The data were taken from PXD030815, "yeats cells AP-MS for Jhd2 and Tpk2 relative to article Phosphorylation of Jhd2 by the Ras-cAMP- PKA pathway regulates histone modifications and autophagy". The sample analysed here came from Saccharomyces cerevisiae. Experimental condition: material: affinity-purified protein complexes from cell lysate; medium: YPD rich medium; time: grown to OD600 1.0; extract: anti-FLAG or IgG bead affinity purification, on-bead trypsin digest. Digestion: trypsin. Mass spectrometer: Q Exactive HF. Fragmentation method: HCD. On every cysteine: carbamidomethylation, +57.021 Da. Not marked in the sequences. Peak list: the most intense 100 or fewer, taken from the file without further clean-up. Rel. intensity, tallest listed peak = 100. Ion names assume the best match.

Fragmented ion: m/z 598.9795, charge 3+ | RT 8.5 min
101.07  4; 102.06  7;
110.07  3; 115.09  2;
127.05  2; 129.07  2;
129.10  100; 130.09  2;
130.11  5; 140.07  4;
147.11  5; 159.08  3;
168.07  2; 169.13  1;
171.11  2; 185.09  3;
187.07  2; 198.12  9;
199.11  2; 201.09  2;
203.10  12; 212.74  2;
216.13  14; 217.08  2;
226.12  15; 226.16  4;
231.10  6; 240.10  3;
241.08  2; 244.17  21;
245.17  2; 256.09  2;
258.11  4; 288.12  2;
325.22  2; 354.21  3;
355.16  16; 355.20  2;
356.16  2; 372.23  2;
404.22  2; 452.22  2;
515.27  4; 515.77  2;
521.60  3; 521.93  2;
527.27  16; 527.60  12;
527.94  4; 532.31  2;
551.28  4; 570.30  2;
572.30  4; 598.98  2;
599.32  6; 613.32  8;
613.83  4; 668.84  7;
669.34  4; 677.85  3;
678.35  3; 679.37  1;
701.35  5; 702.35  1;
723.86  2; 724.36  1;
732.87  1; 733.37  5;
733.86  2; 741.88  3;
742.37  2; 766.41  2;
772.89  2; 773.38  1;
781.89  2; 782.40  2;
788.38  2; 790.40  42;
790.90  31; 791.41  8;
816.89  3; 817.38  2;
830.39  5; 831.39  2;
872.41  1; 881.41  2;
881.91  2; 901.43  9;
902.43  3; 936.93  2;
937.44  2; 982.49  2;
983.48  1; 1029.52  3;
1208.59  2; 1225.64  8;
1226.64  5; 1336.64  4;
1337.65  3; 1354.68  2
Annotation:
- 101.07: imm(Q)
- 102.06: imm(E)
- 129.10: y(1)-H2O
- 130.09: y(1)-NH3
- 130.11: y(1)-H2O iso1
- 147.11: y(1)
- 198.12: b(2)-H2O
- 199.11: b(2)-NH3
- 216.13: b(2)
- 226.16: y(2)-H2O
- 244.17: y(2)
- 245.17: y(2) iso1
- 325.22: internal PVK
- 354.21: y(3)-H2O
- 355.16: internal PQE
- 355.20: y(3)-NH3
- 356.16: internal PQE iso1
- 372.23: y(3)
- 515.27: y(9)^2+
- 515.77: y(9)^2+ iso1
- 527.27: y(14)^3+
- 527.60: y(14)^3+ iso1
- 527.94: y(14)^3+ iso2
- 551.28: internal PQEPV
- 572.30: y(5)
- 598.98: p^3+
- 613.32: y(11)^2+
- 613.83: y(11)^2+ iso1
- 668.84: y(12)-H2O^2+
- 669.34: y(12)-H2O^2+ iso1
- 677.85: y(12)^2+
- 678.35: y(12)^2+ iso1
- 679.37: internal PQEPVK
- 701.35: y(6)
- 702.35: y(6) iso1
- 732.87: y(13)-H2O^2+
- 733.37: y(13)-NH3^2+
- 733.86: y(13)-NH3^2+ iso1
- 741.88: y(13)^2+
- 766.41: b(7)
- 781.89: y(14)-NH3^2+
- 790.40: y(14)^2+
- 790.90: y(14)^2+ iso1
- 791.41: y(14)^2+ iso2
- 830.39: y(7)
- 831.39: y(7) iso1
- 901.43: y(8)
- 902.43: y(8) iso1
- 1029.52: y(9)
- 1225.64: y(11)
- 1226.64: y(11) iso1
- 1354.68: y(12)
Candidates:
1. SKPQEPVKAEEAEQPK (prob. 99%)
Calculated mass: 1793.9159 Da
Mass error: +0.4 ppm
Backbone bonds with an ion: 12 of 15
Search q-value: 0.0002
Protein: Actin-binding protein (ABP1, P15891)
Residues: 394-409
Neutral mass: 1793.917 Da
Cleavage: one end was not made by the enzyme
Order taken from the database: S1-K2, P6-V7, A12-E13